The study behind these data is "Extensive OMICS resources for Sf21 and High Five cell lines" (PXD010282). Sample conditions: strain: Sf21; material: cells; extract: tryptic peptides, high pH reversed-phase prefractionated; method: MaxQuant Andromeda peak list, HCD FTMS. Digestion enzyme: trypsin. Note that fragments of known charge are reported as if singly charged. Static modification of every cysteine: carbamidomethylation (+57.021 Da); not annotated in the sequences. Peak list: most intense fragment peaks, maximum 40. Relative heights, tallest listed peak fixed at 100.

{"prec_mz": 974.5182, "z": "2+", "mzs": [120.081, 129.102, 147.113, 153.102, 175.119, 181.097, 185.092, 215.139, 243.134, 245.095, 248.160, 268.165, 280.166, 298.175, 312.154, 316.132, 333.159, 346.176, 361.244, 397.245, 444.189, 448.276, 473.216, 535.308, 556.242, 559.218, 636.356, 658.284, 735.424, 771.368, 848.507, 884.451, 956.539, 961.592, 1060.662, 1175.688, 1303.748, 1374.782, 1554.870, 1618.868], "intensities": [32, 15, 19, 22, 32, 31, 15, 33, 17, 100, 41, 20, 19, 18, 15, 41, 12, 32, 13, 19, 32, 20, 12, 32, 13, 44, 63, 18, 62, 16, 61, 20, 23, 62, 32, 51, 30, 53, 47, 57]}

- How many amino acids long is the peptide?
  18 residues in total.

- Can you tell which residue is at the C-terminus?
  K, that is, lysine.

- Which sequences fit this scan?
  ELSPM(+15.99)AQDVIIVTSSLTK
P(correct): 0.99

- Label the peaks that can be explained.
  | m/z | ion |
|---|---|
| 129.10 | y(1)-18 |
| 147.11 | y(1) |
| 185.09 | internal SP |
| 215.14 | a(2) |
| 243.13 | b(2) |
| 245.10 | internal PM(+15.99) |
| 248.16 | y(2) |
| 280.17 | internal LSP-18 |
| 298.18 | internal LSP |
| 312.15 | b(3)-18 |
| 316.13 | internal PM(+15.99)A |
| 361.24 | y(3) |
| 444.19 | internal PM(+15.99)AQ |
| 448.28 | y(4) |
| 535.31 | y(5) |
| 556.24 | b(5)-18 |
| 559.22 | internal PM(+15.99)AQD |
| 636.36 | y(6) |
| 658.28 | internal PM(+15.99)AQDV |
| 735.42 | y(7) |
| 848.51 | y(8) |
| 961.59 | y(9) |
| 1060.66 | y(10) |
| 1175.69 | y(11) |
| 1303.75 | y(12) |
| 1374.78 | y(13) |
| 1554.87 | y(15)-64 |
| 1618.87 | y(15) |

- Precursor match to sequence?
  From the calculated m/z, 974.5190, an error of -0.8 ppm follows.

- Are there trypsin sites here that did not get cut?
  None were missed.

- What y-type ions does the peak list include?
  y1, y2, y3, y4, y5, y6, y7, y8, y9, y10, y11, y12, y13 and y15.